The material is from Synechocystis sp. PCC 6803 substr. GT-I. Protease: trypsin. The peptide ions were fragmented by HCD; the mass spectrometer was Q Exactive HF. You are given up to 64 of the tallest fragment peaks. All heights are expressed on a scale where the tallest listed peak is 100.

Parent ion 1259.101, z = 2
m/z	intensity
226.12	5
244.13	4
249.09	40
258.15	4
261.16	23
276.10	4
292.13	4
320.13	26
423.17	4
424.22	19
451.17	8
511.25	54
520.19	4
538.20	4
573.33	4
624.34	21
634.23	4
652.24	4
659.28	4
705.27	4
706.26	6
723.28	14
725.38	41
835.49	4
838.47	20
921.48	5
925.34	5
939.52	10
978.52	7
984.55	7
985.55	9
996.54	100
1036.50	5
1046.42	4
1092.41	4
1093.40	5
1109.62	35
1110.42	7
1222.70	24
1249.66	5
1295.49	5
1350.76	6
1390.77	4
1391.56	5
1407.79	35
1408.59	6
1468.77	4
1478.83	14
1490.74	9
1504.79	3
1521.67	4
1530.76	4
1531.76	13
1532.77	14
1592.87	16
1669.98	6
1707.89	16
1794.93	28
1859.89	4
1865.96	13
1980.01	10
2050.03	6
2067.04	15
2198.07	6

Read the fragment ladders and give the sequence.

Since the precursor at m/z 1259.101 has charge 2+, its neutral mass is 2516.187 Da.

Here is the y series, read from the C-terminus and starting from water plus a proton (19.018):
y2 261.16: +242.14 = a gap (could be E + L/I, or K + N, in either order)
y3 424.22: +163.06 = Y
y4 511.25: +87.03 = S
y5 624.34: +113.09 = L/I
y6 725.38: +101.04 = T
y7 838.47: +113.09 = L/I
y8 939.52: +101.05 = T
y9 996.54: +57.02 = G
y10 1109.62: +113.08 = L/I
y11 1222.70: +113.08 = L/I
y12 1350.76: +128.06 = Q
y13 1407.79: +57.03 = G
y14 1478.83: +71.04 = A
y15 1592.87: +114.04 = N
y16 1707.89: +115.02 = D
y17 1794.93: +87.04 = S
y18 1865.96: +71.03 = A
y19 1980.01: +114.05 = N
y20 2067.04: +87.03 = S
y21 2198.07: +131.03 = M
From the last y ion to the whole peptide (MH+): 319.12 = an unassigned stretch

b-ion series, N-terminus onward, starting at 1.007 (a proton):
b2 249.09: +248.08 = a gap (could be M(+15.99) + T, in either order)
b3 320.13: +71.04 = A
b4 451.17: +131.04 = M
b5 538.20: +87.03 = S
b6 652.24: +114.04 = N
b7 723.28: +71.04 = A
b9 925.34: +202.06 = a gap (could be A + M, or D + S, in either order)
b11 1110.42: +185.08 = a gap (could be A + N, or G + Q, in either order)
b13 1295.49: +185.07 = a gap (could be A + N, or G + Q, in either order)
b14 1408.59: +113.10 = L/I
b15 1521.67: +113.08 = L/I

Reading, N- to C-terminus: (248.08 Da)AMSNASDNAGQLLGTLTLSY(242.14 Da) (unresolved stretches are given as masses). Each L may be isoleucine.

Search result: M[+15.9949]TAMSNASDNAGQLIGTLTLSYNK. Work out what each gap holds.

Gap 248.08 -> M[+15.9949]T (248.083)
Gap 242.14 -> NK (242.138)
Whole peptide: calculated 2516.189 Da, measured 2516.187.

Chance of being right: 0.99
Peak identities: 244.13: y2-NH3; 249.09: b2; 261.16: y2; 292.13: a3; 320.13: b3; 423.17: a4; 424.22: y3; 451.17: b4; 511.25: y4; 520.19: b5-H2O; 538.20: b5; 624.34: y5; 634.23: b6-H2O; 652.24: b6; 659.28: b7-CH4SO; 705.27: b7-H2O; 706.26: b7-NH3; 723.28: b7; 725.38: y6; 838.47: y7; 925.34: b9; 939.52: y8; 978.52: y9-H2O; 996.54: y9; 1046.42: b11-CH4SO; 1092.41: b11-H2O; 1093.40: b11-NH3; 1109.62: y10; 1110.42: b11; 1222.70: y11; 1295.49: b13; 1350.76: y12; 1391.56: b14-NH3; 1407.79: y13; 1408.59: b14; 1478.83: y14; 1521.67: b15; 1592.87: y15; 1707.89: y16; 1794.93: y17; 1865.96: y18; 1980.01: y19; 2050.03: y20-NH3; 2067.04: y20; 2198.07: y21